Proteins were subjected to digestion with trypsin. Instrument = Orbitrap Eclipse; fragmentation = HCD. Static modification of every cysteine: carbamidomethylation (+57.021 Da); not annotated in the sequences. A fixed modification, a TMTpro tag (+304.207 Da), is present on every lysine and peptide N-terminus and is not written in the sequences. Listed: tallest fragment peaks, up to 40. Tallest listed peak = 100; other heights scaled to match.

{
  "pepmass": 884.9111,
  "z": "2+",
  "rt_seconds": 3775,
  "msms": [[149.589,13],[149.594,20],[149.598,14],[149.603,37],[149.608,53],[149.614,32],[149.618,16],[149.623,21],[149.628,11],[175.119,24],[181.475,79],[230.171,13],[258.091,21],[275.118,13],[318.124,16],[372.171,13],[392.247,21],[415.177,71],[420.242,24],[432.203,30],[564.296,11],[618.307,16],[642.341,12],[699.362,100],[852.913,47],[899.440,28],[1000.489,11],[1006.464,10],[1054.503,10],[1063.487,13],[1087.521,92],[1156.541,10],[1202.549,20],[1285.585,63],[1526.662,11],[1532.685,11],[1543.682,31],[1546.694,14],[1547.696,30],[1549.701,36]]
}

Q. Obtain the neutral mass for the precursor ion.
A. The neutral mass is 1767.808 Da, from (m/z − 1.00728) × 2.

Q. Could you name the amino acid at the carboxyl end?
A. Residue: arginine (R).

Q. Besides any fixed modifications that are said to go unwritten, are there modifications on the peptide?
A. Yes, the peptide is modified: oxidation on M2.

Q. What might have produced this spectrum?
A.
1. DM(ox)DSTAEGPIPCR	99%

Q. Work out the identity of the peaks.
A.
y1 175.119
int. PC 258.091
y2-NH3 318.124
a1 392.247
y3-NH3 415.177
b1 420.242
y3 432.203
b3-CH4SO 618.307
y5 642.341
y6 699.362
precursor-CH4SO²⁺ 852.913
y8 899.440
y9 1000.489
b7-CH4SO 1006.464
b8-CH4SO 1063.487
y10 1087.521
y11 1202.549
y12-CH4SO 1285.585

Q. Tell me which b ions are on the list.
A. b1.

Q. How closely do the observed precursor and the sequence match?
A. -0.9 ppm, based on a calculated m/z of 884.9119.

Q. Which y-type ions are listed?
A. y1, y3, y5, y6, y8, y9, y10 and y11.